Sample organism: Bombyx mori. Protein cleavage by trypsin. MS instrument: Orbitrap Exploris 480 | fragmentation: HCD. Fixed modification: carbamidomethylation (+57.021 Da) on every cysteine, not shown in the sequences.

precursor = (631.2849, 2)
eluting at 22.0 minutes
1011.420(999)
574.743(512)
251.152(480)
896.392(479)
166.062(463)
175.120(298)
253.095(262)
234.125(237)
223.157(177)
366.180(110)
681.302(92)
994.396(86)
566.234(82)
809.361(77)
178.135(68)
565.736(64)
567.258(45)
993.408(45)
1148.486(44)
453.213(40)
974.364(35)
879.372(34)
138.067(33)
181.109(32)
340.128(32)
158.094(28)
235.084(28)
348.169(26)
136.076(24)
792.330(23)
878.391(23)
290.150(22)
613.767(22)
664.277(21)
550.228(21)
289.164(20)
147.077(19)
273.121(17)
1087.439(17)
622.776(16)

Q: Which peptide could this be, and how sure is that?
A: IHDSQNNYDR
Certainty: near certain
Alternatives: none close

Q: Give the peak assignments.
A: 175.120 -> y1 | 290.150 -> y2 | 567.258 -> y4 | 681.302 -> y5 | 896.392 -> y7 | 1011.420 -> y8 | 1148.486 -> y9 | 574.743 -> y9^2 | 251.152 -> b2 | 366.180 -> b3 | 453.213 -> b4 | 809.361 -> b7 | 158.094 -> y1-NH3 | 273.121 -> y2-NH3 | 550.228 -> y4-NH3 | 664.277 -> y5-NH3 | 879.372 -> y7-NH3 | 993.408 -> y8-H2O | 994.396 -> y8-NH3 | 565.736 -> y9-H2O^2 | 566.234 -> y9-NH3^2 | 348.169 -> b3-H2O | 792.330 -> b7-NH3 | 223.157 -> a2 | 622.776 -> precursor-NH3^2 | 253.095 -> int HD | 340.128 -> int HDS | 136.076 -> immonium Y

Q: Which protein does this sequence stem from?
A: Vitellogenin (VG, Q27309), residues 157 to 166 (shared; other genes: 1).

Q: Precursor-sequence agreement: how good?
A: m/z (calc) = 631.2814; error = +5.5 ppm.

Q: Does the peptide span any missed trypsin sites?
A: None were missed.